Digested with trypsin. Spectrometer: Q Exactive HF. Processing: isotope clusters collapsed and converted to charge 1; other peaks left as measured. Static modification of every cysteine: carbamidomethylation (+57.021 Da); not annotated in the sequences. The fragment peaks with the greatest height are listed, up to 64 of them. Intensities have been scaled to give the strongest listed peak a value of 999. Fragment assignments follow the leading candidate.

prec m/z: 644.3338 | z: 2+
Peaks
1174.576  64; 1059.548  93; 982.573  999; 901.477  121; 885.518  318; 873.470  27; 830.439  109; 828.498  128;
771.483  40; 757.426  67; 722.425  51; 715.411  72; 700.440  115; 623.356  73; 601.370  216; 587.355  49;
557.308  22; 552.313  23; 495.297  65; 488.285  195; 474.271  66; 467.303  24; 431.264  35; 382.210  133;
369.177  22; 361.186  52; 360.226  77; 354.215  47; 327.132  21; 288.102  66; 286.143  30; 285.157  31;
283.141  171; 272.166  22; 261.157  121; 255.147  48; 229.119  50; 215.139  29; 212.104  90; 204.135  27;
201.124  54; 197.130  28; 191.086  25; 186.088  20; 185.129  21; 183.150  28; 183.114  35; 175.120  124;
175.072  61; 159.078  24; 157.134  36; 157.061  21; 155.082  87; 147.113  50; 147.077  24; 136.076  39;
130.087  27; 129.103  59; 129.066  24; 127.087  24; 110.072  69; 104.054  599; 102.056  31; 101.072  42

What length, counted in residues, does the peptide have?
Peptide length = 12 residues.

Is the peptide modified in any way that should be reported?
No, nothing to report.

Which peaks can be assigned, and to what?
y1 +R 175.120; y3 +AD 361.186; y4 +L 474.271; y5 +L 587.355; y6 +Q 715.411; y7 +D 830.439; y8 +A 901.477; y10 +GT 1059.548; y11 +D 1174.576; b2 +LD 229.119; b3 +G 286.143; b4-H2O 369.177; a2 201.124; Imm-Q 101.072

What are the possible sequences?
LDGTADQLLADR
Certainty: probable
Likely interfering peptide: SSMPGGAVLGAVGGK [z=2] - y1 147.113; b2 175.072; y2 204.135; y3 261.157; y4 360.226; y5 431.264; y6 488.285; y7 601.370; y8 700.440; y10 828.498; y11 885.518; y12 982.573